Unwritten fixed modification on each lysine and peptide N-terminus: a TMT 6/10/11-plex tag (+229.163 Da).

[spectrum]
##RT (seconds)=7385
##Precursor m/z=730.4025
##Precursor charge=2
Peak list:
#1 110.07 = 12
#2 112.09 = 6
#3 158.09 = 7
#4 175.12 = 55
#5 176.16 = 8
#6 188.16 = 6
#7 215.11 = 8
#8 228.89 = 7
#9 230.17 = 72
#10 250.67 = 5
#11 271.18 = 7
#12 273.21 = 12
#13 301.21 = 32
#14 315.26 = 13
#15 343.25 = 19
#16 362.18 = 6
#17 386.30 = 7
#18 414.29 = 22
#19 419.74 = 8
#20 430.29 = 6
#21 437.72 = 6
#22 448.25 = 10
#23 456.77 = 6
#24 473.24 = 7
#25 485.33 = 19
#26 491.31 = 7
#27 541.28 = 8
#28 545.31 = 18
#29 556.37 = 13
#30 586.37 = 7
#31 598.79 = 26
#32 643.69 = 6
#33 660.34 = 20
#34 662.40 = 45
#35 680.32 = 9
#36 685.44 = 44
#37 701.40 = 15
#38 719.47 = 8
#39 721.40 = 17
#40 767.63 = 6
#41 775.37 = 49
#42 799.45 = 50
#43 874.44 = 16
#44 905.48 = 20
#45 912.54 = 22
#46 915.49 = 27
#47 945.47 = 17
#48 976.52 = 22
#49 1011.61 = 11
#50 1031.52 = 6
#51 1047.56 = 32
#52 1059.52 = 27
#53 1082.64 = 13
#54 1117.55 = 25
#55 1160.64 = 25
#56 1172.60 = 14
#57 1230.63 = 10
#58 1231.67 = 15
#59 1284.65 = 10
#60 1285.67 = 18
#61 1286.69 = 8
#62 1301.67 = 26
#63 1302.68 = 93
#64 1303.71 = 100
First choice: LSDDDVANLLR
How sure: 0.99
PTMs: only the fixed ones
Theoretical neutral mass: 1458.7881 Da
Matched intensity: 37%
Cleavages seen: 10 of 10
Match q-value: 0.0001
Neutral mass: 1458.790 Da
Fragment assignments:
imm(R-NH3)	112.09
y1-NH3	158.09
y1	175.12
whole tag	230.17
y2-NH3	271.18
a1	315.26
b1	343.25
b2	430.29
b3	545.31
y5	586.37
b4	660.34
y6	685.44
prec-H2O++	721.40
b5	775.37
b6	874.44
y8	915.49
b7	945.47
a8	1031.52
b8	1059.52
y10	1117.55
b9	1172.60

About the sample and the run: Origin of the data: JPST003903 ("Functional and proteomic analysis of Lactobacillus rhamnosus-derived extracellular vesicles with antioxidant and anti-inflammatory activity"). Material from Lacticaseibacillus rhamnosus was analysed. Conditions of this sample: strain: BS-Pro-8 (KCTC 15876BP); material: bacterial vesicles (extracellular vesicles and cell-derived vesicles, pooled); method: TMT 6-plex, nano-LC C18, Orbitrap Exploris 480; tmt channels: extracellular vesicles and cell-derived vesicles. Digestion enzyme: trypsin. MS/MS fragmentation: HCD.